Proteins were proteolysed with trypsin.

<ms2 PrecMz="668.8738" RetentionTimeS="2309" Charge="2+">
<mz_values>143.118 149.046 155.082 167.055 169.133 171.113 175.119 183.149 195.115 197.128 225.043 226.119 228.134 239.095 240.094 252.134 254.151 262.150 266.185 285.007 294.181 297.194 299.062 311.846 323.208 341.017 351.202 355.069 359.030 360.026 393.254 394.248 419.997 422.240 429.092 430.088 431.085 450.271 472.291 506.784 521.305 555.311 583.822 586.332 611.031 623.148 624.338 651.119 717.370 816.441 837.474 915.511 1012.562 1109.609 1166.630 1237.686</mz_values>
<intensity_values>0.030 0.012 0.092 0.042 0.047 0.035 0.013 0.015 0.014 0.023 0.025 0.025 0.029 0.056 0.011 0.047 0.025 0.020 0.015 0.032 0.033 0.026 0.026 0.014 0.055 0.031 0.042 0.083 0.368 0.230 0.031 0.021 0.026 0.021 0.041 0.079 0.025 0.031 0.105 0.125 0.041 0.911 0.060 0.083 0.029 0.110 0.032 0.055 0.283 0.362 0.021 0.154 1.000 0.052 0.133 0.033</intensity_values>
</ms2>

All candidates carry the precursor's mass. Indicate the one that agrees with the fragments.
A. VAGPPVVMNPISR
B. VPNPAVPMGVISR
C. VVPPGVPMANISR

VAGPPVVMNPISR, labeled A.

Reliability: very high, 99%
Annotated peaks: 175.12 = y1; 262.15 = y2; 472.29 = y4; 586.33 = y5; 717.37 = y6; 816.44 = y7; 915.51 = y8; 1012.56 = y9; 506.78 = y9^2; 1109.61 = y10; 555.31 = y10^2; 1166.63 = y11; 583.82 = y11^2; 1237.69 = y12; 171.11 = b2; 228.13 = b3; 422.24 = b5; 521.31 = b6; 143.12 = a2; 394.25 = a5; 155.08 = internal GP; 169.13 = internal PV-CO; 195.12 = internal PP; 197.13 = internal PV; 226.12 = internal AGP; 252.13 = internal GPP; 294.18 = internal PPV; 351.20 = internal GPPV